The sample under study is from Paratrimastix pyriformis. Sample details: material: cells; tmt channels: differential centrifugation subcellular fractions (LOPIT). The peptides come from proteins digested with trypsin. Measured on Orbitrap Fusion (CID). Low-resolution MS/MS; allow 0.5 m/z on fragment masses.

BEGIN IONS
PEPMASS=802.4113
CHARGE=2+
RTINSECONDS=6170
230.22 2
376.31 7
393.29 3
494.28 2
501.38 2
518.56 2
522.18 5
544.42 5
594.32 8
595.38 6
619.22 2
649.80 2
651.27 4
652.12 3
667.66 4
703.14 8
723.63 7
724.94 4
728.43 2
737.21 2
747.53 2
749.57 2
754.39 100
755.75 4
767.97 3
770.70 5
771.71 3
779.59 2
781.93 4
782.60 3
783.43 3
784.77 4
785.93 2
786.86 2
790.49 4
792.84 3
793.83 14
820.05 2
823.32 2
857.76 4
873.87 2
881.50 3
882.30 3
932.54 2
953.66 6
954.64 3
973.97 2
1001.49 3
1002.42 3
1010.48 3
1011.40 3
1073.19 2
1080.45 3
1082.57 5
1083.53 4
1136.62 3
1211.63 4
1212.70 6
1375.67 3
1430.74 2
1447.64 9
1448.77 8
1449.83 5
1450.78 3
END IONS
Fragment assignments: 376.31 y1 | 594.32 y3 | 953.66 y6 | 1082.57 y7 | 393.29 b1 | 522.18 b2 | 651.27 b3 | 881.50 b5 | 1010.48 b6 | 1080.45 b7-NH3 | 494.28 a2 | 754.39 a4 | 954.64 y6 isotope | 1083.53 y7 isotope
Likeliest peptide: (+229.16)-YEEMVQ(+0.98)SMK(+229.16)
Estimated confidence: 0.98
Modified residues: a TMT 6/10/11-plex tag on the N-terminus, deamidation on Q6 and a TMT 6/10/11-plex tag on K9
Molecular formula: C64[13C]8H116N12[15N]2O22S2
Monoisotopic mass: 1602.8039 Da
Error: +2.6 ppm
Matched intensity: 46%
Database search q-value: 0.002
Protein's organism: Paratrimastix pyriformis